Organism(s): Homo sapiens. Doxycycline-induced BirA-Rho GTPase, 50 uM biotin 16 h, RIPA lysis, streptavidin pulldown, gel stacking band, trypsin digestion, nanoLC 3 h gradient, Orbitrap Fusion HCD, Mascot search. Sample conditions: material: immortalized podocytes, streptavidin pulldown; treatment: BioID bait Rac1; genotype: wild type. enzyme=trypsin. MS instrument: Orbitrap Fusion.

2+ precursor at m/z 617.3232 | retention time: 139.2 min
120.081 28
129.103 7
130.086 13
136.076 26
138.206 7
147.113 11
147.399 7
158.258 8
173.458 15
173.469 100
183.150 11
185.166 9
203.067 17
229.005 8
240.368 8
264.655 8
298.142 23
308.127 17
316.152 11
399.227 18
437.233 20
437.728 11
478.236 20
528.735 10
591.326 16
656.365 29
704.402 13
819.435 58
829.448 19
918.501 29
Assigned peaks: y1 +K at 147.113, y2 +C[Carboxymethyl] at 308.127, y4 +GI at 478.236, y5 +I at 591.326, y6 +I at 704.402, y7 +D at 819.435, y8 +V at 918.501, b2 +DS at 203.067, b3 +L at 316.152, y1-H2O at 129.103, y1-NH3 at 130.086, b3-H2O at 298.142, int DIIG at 399.227
Top hit: DSLVDIIGIC[Carboxymethyl]K
Confidence: 99%
Share of listed intensity explained: 44%
Backbone bonds with an ion: 8 of 10
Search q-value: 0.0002
Source protein: Replication protein A 70 kDa DNA-binding subunit (RPA1, P27694)
Position in protein: 314-324
Organism: Homo sapiens
Stretches of unproven order: D1-S2, G8-I9